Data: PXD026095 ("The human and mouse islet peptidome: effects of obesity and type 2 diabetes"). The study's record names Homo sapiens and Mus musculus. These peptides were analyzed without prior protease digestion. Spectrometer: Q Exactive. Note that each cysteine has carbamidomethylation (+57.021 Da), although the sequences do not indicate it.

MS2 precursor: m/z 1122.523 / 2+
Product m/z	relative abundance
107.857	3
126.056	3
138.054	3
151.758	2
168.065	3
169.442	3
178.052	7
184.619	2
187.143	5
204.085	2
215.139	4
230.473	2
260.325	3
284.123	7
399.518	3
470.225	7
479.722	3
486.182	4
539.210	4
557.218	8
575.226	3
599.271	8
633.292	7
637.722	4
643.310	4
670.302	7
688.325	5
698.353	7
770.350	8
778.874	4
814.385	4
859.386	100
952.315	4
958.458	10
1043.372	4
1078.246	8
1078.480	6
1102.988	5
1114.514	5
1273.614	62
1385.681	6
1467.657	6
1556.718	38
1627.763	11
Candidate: TIDSAEAPADPFAVPEGRSQDA, 0.90
Modifications: none | Elemental formula: C95H146N26O37 | Backbone bonds with an ion: 7 of 21 | Protein match: Type-1 angiotensin II receptor-associated protein (AGTRAP, Q6RW13) | Location: 135-156 | Measured neutral mass: 2243.031 Da
Fragment assignments: 633.29: y6, 859.39: y8, 958.46: y9, 1273.61: y12, 1556.72: y15, 778.87: y15²⁺, 1627.76: y16, 814.39: y16²⁺, 215.14: b2, 688.33: b7, 770.35: y15-NH3²⁺, 470.23: b5-H2O, 599.27: b6-H2O, 670.30: b7-H2O, 187.14: a2, 284.12: internal PAD